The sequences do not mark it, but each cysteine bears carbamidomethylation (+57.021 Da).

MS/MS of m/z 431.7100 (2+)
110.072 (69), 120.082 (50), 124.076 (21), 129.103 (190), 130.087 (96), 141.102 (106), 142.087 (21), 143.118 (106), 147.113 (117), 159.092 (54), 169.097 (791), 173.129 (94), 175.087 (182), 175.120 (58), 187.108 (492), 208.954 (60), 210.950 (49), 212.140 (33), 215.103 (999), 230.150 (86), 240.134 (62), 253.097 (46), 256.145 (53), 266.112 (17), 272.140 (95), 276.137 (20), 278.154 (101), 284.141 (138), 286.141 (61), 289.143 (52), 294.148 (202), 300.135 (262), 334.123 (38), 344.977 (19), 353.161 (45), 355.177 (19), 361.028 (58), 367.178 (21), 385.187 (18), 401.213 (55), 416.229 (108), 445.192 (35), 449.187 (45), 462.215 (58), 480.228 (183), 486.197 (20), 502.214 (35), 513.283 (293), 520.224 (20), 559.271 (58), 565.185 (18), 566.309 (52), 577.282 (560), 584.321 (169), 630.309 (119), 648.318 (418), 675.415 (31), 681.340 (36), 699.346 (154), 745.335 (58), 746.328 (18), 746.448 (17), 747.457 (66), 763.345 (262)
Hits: {"VDAPWM(+15.99)K": "99%"}
PTMs: oxidation on M6; Elemental formula: C39H59N9O11S; Theoretical neutral mass: 861.4055 Da; Share of listed intensity explained: 74%; Cleavages seen: 6 of 6; Organism: Homo sapiens; Residues the ladder does not order: none
Marked peaks:
110.072 69 none
120.082 50 none
124.076 21 none
129.103 190 y1-H2O
130.087 96 y1-NH3
141.102 106 AP-CO internal
142.087 21 none
143.118 106 none
147.113 117 y1
159.092 54 W immonium
169.097 791 AP internal
173.129 94 none
175.087 182 none
175.120 58 none
187.108 492 a2
208.954 60 none
210.950 49 none
212.140 33 none
215.103 999 b2
230.150 86 y2-CH4SO
240.134 62 none
253.097 46 none
256.145 53 PW-CO internal
266.112 17 none
272.140 95 none
276.137 20 y2-H2O
278.154 101 none
284.141 138 PW internal
286.141 61 b3
289.143 52 y4++
294.148 202 y2
300.135 262 none
334.123 38 WM(+15.99) internal
344.977 19 none
353.161 45 none
355.177 19 APW internal
361.028 58 none
367.178 21 none
385.187 18 none
401.213 55 none
416.229 108 y3-CH4SO
445.192 35 none
449.187 45 none
462.215 58 y3-H2O
480.228 183 y3
486.197 20 none
502.214 35 APWM(+15.99) internal
513.283 293 y4-CH4SO
520.224 20 none
559.271 58 y4-H2O
565.185 18 none
566.309 52 none
577.282 560 y4
584.321 169 y5-CH4SO
630.309 119 none
648.318 418 y5
675.415 31 none
681.340 36 none
699.346 154 y6-CH4SO
745.335 58 y6-H2O
746.328 18 none
746.448 17 none
747.457 66 none
763.345 262 y6

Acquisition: Sample from Homo sapiens. Enzymatic digestion was performed using trypsin. Precursor fragmentation: HCD.